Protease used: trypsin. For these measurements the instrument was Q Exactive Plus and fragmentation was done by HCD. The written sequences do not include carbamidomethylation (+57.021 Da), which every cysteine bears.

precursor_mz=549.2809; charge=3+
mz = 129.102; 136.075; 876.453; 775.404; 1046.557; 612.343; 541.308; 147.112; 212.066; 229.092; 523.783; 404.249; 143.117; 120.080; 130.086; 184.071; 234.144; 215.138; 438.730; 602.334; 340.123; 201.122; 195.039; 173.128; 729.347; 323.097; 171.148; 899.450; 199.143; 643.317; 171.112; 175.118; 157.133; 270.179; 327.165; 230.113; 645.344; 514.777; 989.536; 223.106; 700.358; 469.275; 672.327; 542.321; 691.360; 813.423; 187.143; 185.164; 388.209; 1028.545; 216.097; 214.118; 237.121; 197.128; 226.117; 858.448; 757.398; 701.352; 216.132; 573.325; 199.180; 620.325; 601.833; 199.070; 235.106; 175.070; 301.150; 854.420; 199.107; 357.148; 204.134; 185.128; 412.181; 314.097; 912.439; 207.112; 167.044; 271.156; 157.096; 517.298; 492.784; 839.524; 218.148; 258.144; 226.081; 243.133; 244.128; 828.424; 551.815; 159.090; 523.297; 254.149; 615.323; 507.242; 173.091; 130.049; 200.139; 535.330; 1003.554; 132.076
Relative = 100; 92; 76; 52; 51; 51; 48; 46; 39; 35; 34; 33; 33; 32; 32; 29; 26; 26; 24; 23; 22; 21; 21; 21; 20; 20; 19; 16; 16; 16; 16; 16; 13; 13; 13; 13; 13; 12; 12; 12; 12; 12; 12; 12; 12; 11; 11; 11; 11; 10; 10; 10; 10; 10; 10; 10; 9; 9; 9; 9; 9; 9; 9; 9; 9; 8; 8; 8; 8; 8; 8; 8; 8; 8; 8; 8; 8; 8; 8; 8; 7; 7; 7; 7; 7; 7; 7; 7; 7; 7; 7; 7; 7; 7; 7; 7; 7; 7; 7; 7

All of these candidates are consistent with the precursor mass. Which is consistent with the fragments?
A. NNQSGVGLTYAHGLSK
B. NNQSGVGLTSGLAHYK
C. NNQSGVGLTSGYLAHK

Select A (NNQSGVGLTYAHGLSK). b and y ions matched in the spectrum: 17 for A, 13 for B and 13 for C.

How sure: very high
Fragment annotation:
147.112: y1
234.144: y2
404.249: y4
541.308: y5
271.156: y5++
612.343: y6
775.404: y7
388.209: y7++
876.453: y8
438.730: y8++
989.536: y9
1046.557: y10
523.783: y10++
601.833: y12++
645.344: y13++
229.092: b2
357.148: b3
129.102: y1-H2O
130.086: y1-NH3
216.132: y2-H2O
523.297: y5-H2O
757.398: y7-H2O
858.448: y8-H2O
1028.545: y10-H2O
514.777: y10-H2O++
212.066: b2-NH3
340.123: b3-NH3
143.117: internal GL-CO
157.096: internal GV
171.112: internal GL
173.128: internal LS-CO
187.143: internal LT-CO
197.128: internal LT-H2O
201.122: internal LS
207.112: internal YA-CO
214.118: internal GVG
215.138: internal LT
216.097: internal QS
226.117: internal SGV-H2O
235.106: internal YA
244.128: internal SGV
258.144: internal GLS
270.179: internal VGL
301.150: internal SGVG
136.075: Imm-Y